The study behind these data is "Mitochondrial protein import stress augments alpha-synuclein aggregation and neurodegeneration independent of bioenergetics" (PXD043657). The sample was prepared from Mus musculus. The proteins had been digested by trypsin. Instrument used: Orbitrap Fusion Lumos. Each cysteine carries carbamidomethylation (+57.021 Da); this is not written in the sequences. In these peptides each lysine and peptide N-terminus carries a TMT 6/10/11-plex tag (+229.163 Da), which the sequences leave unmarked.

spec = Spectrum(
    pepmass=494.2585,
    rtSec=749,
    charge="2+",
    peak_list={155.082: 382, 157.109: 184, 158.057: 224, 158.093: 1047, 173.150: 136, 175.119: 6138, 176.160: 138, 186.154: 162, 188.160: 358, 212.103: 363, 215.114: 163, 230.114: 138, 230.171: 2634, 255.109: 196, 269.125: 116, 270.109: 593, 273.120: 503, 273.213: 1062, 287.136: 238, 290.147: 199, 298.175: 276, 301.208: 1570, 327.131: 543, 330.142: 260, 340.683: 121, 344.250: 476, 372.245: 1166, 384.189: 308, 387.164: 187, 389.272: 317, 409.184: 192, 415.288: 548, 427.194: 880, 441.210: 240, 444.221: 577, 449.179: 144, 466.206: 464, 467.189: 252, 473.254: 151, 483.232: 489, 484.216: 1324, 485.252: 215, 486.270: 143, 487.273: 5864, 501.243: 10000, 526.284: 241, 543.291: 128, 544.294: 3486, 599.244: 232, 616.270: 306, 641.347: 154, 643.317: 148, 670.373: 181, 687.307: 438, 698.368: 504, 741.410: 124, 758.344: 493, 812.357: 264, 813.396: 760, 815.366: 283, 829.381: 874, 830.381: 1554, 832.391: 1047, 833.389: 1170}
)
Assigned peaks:
mz,ion
155.082,GP internal
157.109,y1-18
158.093,y1-17
175.119,y1
212.103,GPG internal
230.171,whole tag
270.109,DGP internal
273.120,y2-17
273.213,a1
290.147,y2
301.208,b1
327.131,DGPG internal
330.142,y3-17
344.250,a2
372.245,b2
427.194,y4-17
444.221,y4
483.232,y5-18
484.216,y5-17
485.252,prec-18^2
487.273,b3
501.243,y5
526.284,b4-18
544.294,b4
599.244,y6-17
616.270,y6
641.347,b5
670.373,a6
687.307,y7
698.368,b6
813.396,b7
Match: AADGPGDR
Match probability: 99%
Mass error: +4.1 ppm
Backbone bonds with an ion: 7 of 7
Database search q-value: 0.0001
Observed mass: 986.502 Da
Residues whose order the peaks leave open: none